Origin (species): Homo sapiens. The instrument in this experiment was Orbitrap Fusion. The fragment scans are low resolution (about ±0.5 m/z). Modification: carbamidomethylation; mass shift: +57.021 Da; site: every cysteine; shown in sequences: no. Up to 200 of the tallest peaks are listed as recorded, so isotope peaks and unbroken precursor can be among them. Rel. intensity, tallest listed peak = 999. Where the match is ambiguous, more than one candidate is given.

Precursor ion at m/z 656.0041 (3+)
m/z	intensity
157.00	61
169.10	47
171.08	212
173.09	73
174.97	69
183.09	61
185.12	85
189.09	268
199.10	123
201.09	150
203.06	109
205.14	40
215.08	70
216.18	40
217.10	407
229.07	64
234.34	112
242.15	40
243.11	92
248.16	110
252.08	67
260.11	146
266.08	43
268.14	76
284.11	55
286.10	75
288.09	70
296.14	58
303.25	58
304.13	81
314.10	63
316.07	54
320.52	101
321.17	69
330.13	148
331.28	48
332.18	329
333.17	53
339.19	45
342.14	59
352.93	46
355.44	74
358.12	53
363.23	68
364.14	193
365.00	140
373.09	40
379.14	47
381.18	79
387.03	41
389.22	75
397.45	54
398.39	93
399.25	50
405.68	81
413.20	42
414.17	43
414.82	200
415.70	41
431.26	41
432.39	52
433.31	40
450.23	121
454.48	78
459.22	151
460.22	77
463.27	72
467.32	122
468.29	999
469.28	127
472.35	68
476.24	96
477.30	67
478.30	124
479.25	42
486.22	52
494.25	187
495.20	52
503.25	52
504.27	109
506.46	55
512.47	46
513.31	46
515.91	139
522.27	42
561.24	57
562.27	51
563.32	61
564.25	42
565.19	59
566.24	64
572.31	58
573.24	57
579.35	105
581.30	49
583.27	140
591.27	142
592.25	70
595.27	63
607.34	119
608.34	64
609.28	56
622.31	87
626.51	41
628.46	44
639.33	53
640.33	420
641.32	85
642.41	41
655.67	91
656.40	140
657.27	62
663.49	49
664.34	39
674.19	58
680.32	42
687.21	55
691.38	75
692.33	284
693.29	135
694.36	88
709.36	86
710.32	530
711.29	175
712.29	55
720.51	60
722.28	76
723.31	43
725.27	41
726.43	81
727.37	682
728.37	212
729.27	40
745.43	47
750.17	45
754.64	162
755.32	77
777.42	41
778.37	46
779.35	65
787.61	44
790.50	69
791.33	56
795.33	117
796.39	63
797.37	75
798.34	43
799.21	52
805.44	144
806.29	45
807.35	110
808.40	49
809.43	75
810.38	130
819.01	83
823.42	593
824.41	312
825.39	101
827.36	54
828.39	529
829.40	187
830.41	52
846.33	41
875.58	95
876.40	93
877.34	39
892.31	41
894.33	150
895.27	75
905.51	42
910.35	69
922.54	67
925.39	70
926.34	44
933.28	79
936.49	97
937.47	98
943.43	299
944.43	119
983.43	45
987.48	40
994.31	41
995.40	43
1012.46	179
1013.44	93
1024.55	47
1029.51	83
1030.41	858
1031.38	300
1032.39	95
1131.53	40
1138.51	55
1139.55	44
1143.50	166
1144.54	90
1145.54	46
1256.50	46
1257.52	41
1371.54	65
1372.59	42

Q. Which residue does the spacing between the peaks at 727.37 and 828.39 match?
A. Difference 101.02, in line with threonine (T) (residue mass 101.05).

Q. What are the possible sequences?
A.
* TDLEK(+8)DIISDTSGDFR(+10)K(+8) (confidence 99%)

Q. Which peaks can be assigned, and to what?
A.
- 321.17: y2+
- 468.29: y3+
- 583.27: y4+
- 640.33: y5+
- 727.37: y6+
- 364.14: y6++
- 828.39: y7+
- 414.82: y7++
- 943.43: y8+
- 1030.41: y9+
- 515.91: y9++
- 1143.50: y10+
- 754.64: y13++
- 819.01: y14++
- 875.58: y15++
- 217.10: b2+
- 330.13: b3+
- 459.22: b4+
- 595.27: b5+
- 710.32: b6+
- 936.49: b8+
- 1138.51: b10+
- 450.23: y3-H2O+
- 709.36: y6-H2O+
- 1012.46: y9-H2O+
- 199.10: b2-H2O+
- 805.44: b7-H2O+
- 189.09: a2+
- 622.31: y5-H2O+ or y16+++
- 692.33: b13++ or b6-H2O+
- 823.42: b7+ or b15++
- 469.28: y3+ isotope
- 641.32: y5+ isotope
- 711.29: b6+ isotope
- 728.37: y6+ isotope
- 806.29: b7-H2O+ isotope
- 829.40: y7+ isotope
- 944.43: y8+ isotope
- 1013.44: y9-H2O+ isotope
- 1031.38: y9+ isotope
- 1139.55: b10+ isotope
- 1144.54: y10+ isotope

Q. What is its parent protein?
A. Annexin A2 (ANXA2, P07355), residues 153 to 169; number of other genes with the same peptide: 1.

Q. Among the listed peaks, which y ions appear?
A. y2, y3, y4, y5, y6, y7, y8, y9, y10, y13, y14 and y15.

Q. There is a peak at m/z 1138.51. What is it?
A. Identity of m/z 1138.51: b10+ - the first 10 residues (TDLEKDIISD), charge 1+.